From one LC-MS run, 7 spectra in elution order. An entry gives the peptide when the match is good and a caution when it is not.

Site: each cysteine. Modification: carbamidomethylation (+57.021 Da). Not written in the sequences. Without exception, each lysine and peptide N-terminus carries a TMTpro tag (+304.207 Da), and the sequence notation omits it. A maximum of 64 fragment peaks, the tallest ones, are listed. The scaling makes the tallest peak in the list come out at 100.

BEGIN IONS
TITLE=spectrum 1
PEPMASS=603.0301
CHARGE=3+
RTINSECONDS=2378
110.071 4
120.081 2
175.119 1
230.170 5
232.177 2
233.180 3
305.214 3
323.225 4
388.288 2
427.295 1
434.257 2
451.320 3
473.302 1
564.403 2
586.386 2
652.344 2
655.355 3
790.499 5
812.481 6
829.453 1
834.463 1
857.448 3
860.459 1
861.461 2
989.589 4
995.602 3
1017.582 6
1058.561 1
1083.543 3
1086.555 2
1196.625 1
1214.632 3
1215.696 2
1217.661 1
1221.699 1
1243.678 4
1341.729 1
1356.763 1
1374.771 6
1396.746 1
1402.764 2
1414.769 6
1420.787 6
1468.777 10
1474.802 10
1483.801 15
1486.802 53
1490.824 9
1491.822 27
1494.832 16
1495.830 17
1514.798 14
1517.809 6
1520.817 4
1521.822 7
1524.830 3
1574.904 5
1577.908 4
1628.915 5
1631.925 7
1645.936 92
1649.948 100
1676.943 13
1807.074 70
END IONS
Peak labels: 451.320 [y1 +K], 564.403 [y2 +L], 790.499 [y4 +PE], 434.257 [b1 +E], 1017.582 [b3 +KE(+21.98)], 1243.678 [b5 +PE], 1356.763 [b6 +L], 989.589 [a3], 1807.074 [parent], 305.214 [intact tag]
What it could be:
#1 EKEPELK plus a sodium ion in place of a proton (+21.982 Da), site not determined (0.40)
#2 none of these (0.60)

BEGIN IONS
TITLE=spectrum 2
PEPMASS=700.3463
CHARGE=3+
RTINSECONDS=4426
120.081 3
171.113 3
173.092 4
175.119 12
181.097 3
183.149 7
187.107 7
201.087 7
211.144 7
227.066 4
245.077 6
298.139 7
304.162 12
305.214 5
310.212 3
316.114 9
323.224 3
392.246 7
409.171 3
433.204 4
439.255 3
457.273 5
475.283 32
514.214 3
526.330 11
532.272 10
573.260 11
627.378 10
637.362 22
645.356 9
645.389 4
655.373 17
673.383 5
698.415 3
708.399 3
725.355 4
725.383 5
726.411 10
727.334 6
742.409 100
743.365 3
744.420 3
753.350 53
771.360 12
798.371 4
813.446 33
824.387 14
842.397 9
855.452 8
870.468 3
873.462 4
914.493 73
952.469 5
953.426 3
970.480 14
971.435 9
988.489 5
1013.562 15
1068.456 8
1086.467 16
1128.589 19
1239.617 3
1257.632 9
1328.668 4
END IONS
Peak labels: 175.119 [y1 +R], 304.162 [y2 +E], 433.204 [y3 +E], 532.272 [y4 +V], 645.356 [y5 +L], 742.409 [y6 +P], 813.446 [y7 +A], 914.493 [y8 +T], 1013.562 [y9 +V], 1128.589 [y10 +D], 1257.632 [y11 +E], 1328.668 [y12 +A], 392.246 [b1 +S], 573.260 [b2 +T(+79.97)], 771.360 [b4 +PT], 842.397 [b5 +A], 971.435 [b6 +E], 1086.467 [b7 +D], 725.383 [y6-NH3], 1239.617 [y11-H2O], 475.283 [b2-H3PO4], 673.383 [b4-H3PO4], 753.350 [b4-H2O], 744.420 [b5-H3PO4], 824.387 [b5-H2O], 873.462 [b6-H3PO4], 953.426 [b6-H2O], 988.489 [b7-H3PO4], 1068.456 [b7-H2O], 743.365 [a4], 173.092 [internal TA], 183.149 [internal PL-CO], 201.087 [internal AE], 211.144 [internal PL], 227.066 [internal ED-H2O], 245.077 [internal ED], 310.212 [internal PLV], 316.114 [internal AED], 439.255 [internal PLVE], 514.214 [internal PTAED], 305.214 [intact tag]
What it could be:
#1 ST(+79.97)PTAEDVTAPLVEER (0.98)

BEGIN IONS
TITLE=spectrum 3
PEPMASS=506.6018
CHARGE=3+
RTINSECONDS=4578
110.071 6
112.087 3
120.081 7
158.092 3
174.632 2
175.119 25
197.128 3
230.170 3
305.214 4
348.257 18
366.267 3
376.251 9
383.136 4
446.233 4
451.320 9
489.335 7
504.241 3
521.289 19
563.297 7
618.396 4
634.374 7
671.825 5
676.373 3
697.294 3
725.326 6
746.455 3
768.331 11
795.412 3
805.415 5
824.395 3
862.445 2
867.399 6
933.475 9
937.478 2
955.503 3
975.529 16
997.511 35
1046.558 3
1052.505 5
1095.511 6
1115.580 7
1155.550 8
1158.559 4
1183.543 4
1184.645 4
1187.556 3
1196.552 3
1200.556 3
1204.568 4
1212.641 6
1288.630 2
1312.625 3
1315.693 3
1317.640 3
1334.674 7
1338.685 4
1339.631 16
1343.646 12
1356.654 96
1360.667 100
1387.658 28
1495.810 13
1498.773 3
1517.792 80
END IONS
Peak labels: 175.119 [y1 +R], 563.297 [y5], 997.511 [y9], 521.289 [b2 +TD], 634.374 [b3 +L], 955.503 [b6 +VAE(+21.98)], 1212.641 [b9 +VAS], 158.092 [y1-NH3], 697.294 [y6-NH3], 768.331 [y7-NH3], 867.399 [y8-NH3], 1095.511 [y10-NH3], 1184.645 [a9], 1517.792 [parent], 112.087 [Imm-R-NH3], 305.214 [intact tag]
What it could be:
#1 TDLVAEVASMR with a sodium ion in place of a proton (+21.982 Da) (unlocalised) (0.90)

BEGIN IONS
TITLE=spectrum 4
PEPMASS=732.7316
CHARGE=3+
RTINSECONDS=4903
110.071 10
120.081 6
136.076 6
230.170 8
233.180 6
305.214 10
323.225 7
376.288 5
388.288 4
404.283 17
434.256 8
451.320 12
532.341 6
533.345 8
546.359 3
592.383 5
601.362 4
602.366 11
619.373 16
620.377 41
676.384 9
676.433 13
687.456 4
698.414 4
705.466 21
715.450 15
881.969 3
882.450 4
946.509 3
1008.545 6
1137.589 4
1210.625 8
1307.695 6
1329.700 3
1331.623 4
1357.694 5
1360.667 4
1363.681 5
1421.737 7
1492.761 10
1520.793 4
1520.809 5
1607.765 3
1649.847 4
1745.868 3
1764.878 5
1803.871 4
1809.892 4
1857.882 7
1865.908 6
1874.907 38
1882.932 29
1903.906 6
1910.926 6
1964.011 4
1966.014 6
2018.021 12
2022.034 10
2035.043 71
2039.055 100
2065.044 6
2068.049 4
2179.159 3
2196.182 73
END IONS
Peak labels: 451.320 [y1 +K], 676.433 [y3 +PQ], 1137.589 [y6 +E(+21.98)FY], 1307.695 [y8 +GI], 1421.737 [y9 +N], 1520.809 [y10 +V], 1649.847 [y11 +E], 881.969 [y12^2+ +L], 434.256 [b1 +E], 676.384 [b3 +LE], 946.509 [b6 +VNG], 1210.625 [b8 +IE(+21.98)], 1357.694 [b9 +F], 1745.868 [b12 +YPQ], 1329.700 [a9], 2196.182 [parent], 120.081 [Imm-F], 136.076 [Imm-Y], 305.214 [intact tag]
What it could be:
#1 ELEVNGIEFYPQK with a sodium ion in place of a proton (+21.982 Da); the site is not settled (0.40)
#2 none of these (0.60)

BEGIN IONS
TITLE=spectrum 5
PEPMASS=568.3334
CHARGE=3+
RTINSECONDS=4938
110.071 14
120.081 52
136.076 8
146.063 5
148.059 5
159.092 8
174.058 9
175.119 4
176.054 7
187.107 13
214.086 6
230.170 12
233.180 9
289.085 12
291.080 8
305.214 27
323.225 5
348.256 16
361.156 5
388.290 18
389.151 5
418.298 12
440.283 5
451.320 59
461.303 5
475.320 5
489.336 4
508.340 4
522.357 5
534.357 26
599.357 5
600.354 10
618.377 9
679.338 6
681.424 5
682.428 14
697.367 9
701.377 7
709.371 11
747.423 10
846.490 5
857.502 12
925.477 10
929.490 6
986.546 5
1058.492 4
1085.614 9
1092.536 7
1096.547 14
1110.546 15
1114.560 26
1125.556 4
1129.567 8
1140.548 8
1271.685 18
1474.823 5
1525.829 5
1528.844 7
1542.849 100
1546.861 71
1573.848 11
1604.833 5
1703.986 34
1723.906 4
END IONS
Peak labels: 451.320 [y1 +K], 857.502 [y5], 986.546 [y6 +E], 1085.614 [y7 +V], 418.298 [b1 +L], 489.336 [b2 +A], 618.377 [b3 +E], 846.490 [b5 +VE], 305.214 [intact tag]
What it could be:
#1 LAEVEAALEK, carrying a sodium ion in place of a proton (+21.982 Da) at an undetermined site (0.40)
#2 none of these (0.60)

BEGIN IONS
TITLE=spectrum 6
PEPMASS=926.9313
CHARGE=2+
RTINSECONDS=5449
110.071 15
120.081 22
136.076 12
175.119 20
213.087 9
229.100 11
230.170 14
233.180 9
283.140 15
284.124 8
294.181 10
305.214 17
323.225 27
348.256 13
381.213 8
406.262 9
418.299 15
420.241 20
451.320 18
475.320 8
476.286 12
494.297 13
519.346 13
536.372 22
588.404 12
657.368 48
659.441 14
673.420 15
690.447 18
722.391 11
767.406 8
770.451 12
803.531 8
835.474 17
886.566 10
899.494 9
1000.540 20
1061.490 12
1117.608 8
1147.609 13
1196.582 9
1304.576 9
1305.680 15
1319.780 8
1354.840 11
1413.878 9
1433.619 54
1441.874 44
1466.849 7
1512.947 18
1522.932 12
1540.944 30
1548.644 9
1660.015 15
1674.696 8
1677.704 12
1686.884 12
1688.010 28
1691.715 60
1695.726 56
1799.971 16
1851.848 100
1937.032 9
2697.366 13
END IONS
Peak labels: 175.119 [y1 +R], 1061.490 [y9], 1304.576 [y11 +NE], 1433.619 [y12 +E], 420.241 [b1 +N(+0.98)], 120.081 [Imm-F], 305.214 [intact tag]
What it could be:
#1 N(+0.98)ENEMFSMVFSGR (0.50)
#2 none of these (0.50)

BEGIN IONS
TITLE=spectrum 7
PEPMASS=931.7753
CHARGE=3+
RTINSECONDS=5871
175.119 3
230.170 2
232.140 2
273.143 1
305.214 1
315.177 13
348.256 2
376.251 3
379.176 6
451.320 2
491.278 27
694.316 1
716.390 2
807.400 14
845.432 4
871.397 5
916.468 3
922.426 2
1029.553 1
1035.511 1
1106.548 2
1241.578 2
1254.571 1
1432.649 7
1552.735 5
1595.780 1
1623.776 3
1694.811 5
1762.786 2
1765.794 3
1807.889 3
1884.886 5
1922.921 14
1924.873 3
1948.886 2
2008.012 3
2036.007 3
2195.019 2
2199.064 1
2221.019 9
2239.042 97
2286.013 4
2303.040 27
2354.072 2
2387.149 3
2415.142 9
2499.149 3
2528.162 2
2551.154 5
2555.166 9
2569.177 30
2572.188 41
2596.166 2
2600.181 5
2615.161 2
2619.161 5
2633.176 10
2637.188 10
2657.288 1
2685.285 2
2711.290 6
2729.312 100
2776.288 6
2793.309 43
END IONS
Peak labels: -
What it could be: none found

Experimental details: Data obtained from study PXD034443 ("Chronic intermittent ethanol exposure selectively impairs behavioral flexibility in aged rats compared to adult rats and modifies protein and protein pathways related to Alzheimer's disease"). Species sampled: Rattus norvegicus. The sample: material: hippocampus; time: aged (70 weeks old at start); tmt mix: ethanol gavage and water gavage rats; fraction: 24. The proteins had been digested by trypsin. Run on Q Exactive HF.